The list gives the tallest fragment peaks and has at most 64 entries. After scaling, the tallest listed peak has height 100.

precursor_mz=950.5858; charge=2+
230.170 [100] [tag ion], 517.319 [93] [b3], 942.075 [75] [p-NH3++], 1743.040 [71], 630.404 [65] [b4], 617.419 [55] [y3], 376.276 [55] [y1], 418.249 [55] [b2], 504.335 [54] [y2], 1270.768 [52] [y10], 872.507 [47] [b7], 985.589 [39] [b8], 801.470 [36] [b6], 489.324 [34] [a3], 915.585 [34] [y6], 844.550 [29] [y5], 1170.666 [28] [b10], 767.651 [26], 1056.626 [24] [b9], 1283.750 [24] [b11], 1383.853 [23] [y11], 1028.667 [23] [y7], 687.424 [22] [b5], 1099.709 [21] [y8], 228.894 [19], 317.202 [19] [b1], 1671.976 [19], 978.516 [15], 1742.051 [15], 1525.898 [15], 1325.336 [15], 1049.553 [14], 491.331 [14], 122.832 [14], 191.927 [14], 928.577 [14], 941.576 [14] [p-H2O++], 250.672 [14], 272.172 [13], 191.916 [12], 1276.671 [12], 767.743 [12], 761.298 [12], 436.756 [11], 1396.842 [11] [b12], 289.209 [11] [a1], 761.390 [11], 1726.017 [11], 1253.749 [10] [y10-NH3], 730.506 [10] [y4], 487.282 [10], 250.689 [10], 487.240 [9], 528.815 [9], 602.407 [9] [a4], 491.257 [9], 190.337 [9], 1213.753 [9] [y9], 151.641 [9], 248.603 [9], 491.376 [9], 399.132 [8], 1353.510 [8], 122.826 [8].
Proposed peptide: [+229.1629]-STVIGNALANILQK[+229.1629]
Conf.: confident
Mods: a TMT 6/10/11-plex tag on the N-terminus and a TMT 6/10/11-plex tag on K14; Elemental formula: C79[13C]8H152N20[15N]2O24; Precursor mass error: +0.6 ppm; Matched intensity: 69%; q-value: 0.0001; Species: Lacticaseibacillus rhamnosus; Observed mass: 1899.157 Da; Order taken from the database: none

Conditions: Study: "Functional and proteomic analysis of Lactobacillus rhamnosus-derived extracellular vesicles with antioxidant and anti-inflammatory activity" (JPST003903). The sample under study is from Lacticaseibacillus rhamnosus. Digested with trypsin. Ion dissociation was performed by HCD.